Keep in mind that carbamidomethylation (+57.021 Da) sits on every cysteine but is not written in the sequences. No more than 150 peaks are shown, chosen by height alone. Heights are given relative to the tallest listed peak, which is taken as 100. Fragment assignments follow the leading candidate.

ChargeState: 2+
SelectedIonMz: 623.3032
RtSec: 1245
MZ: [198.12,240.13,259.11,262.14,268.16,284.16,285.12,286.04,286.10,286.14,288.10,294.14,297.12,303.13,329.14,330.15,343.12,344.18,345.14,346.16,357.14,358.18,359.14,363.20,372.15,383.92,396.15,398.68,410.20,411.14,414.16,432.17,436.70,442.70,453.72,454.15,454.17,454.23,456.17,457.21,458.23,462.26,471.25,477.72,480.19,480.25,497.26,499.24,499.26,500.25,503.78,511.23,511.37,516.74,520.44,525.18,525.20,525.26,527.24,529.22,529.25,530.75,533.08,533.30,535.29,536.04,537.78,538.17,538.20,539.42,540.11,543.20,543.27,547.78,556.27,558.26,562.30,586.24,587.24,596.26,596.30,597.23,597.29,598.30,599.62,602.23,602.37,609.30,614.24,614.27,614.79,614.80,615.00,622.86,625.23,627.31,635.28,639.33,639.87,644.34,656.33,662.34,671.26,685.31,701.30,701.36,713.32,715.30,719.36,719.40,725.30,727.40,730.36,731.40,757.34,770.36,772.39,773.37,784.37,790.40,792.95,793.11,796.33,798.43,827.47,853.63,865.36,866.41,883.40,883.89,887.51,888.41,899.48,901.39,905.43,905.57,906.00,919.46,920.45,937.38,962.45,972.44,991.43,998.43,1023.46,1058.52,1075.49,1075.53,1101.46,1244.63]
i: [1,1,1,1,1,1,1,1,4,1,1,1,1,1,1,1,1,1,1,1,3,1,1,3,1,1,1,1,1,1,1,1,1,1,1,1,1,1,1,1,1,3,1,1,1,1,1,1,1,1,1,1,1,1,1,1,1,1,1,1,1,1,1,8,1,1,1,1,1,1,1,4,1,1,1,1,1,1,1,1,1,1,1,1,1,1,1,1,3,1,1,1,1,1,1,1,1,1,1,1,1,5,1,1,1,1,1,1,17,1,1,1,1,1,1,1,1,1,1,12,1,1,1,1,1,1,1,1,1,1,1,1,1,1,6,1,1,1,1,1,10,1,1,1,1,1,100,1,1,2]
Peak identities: 284.16 is b3, 286.10 is int P(ox)GD, 329.14 is int AGEA, 330.15 is int AGEA isotope, 357.14 is int P(ox)GDA, 363.20 is y3, 414.16 is int P(ox)GDAG, 462.26 is y4, 499.24 is a6, 500.25 is a6 isotope, 527.24 is b6, 529.25 is y11-H2O++, 533.30 is y5, 543.20 is int P(ox)GDAGE, 614.79 is precursor-NH3++, 644.34 is y6-H2O, 662.34 is y6, 701.36 is y7-H2O, 719.36 is y7, 772.39 is y8-H2O, 773.37 is y8-NH3, 790.40 is y8, 883.40 is b10, 888.41 is y9-NH3, 905.43 is y9, 962.45 is y10, 1075.49 is y11
ID: GLP(ox)GDAGEAVTSR
Match confidence: fairly high
Other contenders: none in contention
Modifications: oxidation on P3 | Mass error: -6.3 ppm | Intensity explained: 80% | Bond coverage: 9 of 12 | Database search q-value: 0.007 | Order not fixed by the main ion series: G1-L2, T11-R13

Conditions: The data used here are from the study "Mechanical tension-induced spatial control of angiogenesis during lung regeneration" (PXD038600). Taxonomy: Mus musculus. Sample conditions: strain: C57BL/6; material: lung; extract: extracellular matrix. For digestion, trypsin was used. Spectra were acquired on Q Exactive HF.